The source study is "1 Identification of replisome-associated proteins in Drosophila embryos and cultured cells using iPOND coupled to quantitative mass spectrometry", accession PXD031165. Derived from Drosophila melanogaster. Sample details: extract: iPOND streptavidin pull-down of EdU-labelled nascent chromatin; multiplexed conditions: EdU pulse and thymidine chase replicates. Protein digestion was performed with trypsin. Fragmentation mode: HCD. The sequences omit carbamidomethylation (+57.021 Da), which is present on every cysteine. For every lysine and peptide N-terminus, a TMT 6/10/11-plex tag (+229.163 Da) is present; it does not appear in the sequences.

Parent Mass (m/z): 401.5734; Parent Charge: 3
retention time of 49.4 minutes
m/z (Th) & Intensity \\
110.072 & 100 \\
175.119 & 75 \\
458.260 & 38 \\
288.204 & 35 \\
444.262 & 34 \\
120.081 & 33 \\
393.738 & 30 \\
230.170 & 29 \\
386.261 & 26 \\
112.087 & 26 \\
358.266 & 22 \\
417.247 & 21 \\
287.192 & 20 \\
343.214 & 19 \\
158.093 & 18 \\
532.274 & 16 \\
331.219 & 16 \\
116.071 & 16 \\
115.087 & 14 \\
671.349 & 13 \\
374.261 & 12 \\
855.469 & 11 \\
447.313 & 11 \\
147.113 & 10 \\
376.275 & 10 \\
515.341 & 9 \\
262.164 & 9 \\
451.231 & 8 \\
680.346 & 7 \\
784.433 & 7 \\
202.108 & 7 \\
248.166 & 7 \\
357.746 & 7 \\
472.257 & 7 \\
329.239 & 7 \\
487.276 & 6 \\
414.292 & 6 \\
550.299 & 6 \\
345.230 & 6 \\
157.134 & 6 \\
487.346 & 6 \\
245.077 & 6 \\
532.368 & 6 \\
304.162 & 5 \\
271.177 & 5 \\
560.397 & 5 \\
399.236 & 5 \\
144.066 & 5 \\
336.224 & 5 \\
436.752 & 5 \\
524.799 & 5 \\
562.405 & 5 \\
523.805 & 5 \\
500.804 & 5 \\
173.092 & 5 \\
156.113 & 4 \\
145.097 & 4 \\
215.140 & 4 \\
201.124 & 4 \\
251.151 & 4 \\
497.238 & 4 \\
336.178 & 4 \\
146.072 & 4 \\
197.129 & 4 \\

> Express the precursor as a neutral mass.
With 1.00728 as the proton mass, (m/z − 1.00728) × 3 = 1201.698 Da.

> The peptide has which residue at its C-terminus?
Arginine, symbol R.

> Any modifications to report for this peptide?
No reportable modification.

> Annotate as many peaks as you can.
175.12	y1
288.20	y2
417.25	y3
532.27	y4
436.75	y7^2
331.22	b1
515.34	b3
336.22	b4^2
393.74	b5^2
458.26	b6^2
158.09	y1-NH3
271.18	y2-NH3
399.24	y3-H2O
671.35	y5-NH3
336.18	y5-NH3^2
784.43	y6-NH3
855.47	y7-NH3
374.26	a2
487.35	a3
112.09	imm. R-NH3
230.17	intact tag

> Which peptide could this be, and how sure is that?
TALRDELR (very strong)

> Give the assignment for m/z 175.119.
Identity of m/z 175.119: y1 - the last residue (R), charge 1+.